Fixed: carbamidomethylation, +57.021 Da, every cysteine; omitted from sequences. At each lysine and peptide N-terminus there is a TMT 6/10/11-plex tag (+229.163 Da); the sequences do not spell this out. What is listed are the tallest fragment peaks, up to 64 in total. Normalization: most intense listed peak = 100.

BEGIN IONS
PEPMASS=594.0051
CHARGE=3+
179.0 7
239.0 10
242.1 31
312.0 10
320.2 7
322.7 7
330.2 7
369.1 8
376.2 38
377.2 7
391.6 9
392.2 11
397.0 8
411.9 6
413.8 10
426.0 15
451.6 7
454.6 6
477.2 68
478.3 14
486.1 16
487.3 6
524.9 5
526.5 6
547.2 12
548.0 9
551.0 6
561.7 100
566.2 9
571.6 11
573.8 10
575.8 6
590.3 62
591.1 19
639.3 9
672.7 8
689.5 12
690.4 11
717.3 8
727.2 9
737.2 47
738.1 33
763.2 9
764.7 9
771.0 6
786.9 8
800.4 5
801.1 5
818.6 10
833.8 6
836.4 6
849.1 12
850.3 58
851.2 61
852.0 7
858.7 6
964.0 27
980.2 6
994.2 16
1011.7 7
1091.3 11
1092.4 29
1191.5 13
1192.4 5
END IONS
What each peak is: {"376.2": "y1+ +K", "477.2": "y2+ +T", "590.3": "y3+ +L", "689.5": "y4+ +V", "397.0": "b1+ +S[+79.9663]", "551.0": "b3+ +PG", "737.2": "b5+ +AD", "850.3": "b6+ +L", "426.0": "b6++", "1091.3": "b8+ +LQ", "800.4": "y5-NH3+", "639.3": "b5-H3PO4+", "547.2": "b9-H3PO4++", "369.1": "a1+", "561.7": "precursor-H3PO4+++", "377.2": "y1+ 13C", "478.3": "y2+ 13C", "591.1": "y3+ 13C"}
Putative peptide: S[+79.9663]PGADLLQVLTK - secure
Matched intensity: 49% | From protein: Triokinase/FMN cyclase (TKFC, Q3LXA3) | Precursor neutral mass: 1778.993 Da

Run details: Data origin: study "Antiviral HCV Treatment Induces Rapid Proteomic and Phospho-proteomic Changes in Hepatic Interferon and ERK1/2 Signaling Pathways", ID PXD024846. In terms of species, the sample is from Homo sapiens. Sample details: material: liver biopsy; clinical group: chronic hepatitis C virus infection; treatment: before and after direct-acting antiviral therapy mixed in TMT plex. Recorded on Orbitrap Fusion. Fragment tolerance: 0.5 m/z.